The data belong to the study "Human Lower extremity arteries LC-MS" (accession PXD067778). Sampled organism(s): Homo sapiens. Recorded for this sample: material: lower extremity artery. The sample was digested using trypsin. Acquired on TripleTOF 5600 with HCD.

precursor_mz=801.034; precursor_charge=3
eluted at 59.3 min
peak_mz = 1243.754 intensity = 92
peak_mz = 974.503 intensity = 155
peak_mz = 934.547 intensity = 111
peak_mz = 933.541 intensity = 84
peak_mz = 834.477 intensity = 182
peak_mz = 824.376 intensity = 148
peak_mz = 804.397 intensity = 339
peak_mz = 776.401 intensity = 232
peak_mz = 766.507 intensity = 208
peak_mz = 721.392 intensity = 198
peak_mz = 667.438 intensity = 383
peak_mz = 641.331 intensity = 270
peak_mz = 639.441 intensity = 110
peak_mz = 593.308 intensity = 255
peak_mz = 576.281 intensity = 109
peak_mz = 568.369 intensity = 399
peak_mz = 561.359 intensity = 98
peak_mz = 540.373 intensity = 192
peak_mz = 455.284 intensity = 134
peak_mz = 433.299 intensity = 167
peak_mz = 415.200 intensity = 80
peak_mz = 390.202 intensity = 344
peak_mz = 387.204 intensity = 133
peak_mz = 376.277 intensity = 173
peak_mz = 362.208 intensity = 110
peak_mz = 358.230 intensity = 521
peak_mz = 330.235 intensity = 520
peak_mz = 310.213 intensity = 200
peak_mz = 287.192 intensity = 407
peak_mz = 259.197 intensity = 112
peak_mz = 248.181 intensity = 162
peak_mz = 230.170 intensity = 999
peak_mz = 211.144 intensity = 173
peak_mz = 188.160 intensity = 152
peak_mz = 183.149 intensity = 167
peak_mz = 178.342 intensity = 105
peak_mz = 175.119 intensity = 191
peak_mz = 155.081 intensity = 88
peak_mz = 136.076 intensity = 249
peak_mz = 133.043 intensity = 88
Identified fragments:
* 133.043 = imm. C(cam)
* 136.076 = imm. Y
* 175.119 = y1
* 230.170 = whole tag
* 362.208 = a1
* 390.202 = b1
* 415.200 = internal-PPGY
* 576.281 = y5-NH3
* 593.308 = y5
* 641.331 = b4
* 776.401 = a5
* 804.397 = b5
* 824.376 = y7
* 974.503 = b7
Candidate peptides: {"(+229.16)-C(+57.02)PPGYIGLSC(+57.02)QDC(+57.02)APGYTR": "very likely"}
Theoretical neutral mass: 2400.0864 Da | Backbone bonds with an ion: 7 of 18 | Order taken from the database: P2-G4, I6-G7, L8-D12, C13-A14, P15-T18
Probably co-isolated: (+229.16)-GAPLVVIC(+57.02)QGK(+229.16), 2+, precursor 800.49. Ions: b2 358.230, y1 376.277, y2 433.299, b3 455.284, y3 561.359, b4 568.369, b5 667.438, y4 721.392, b6 766.507, y5 834.477, y6 933.541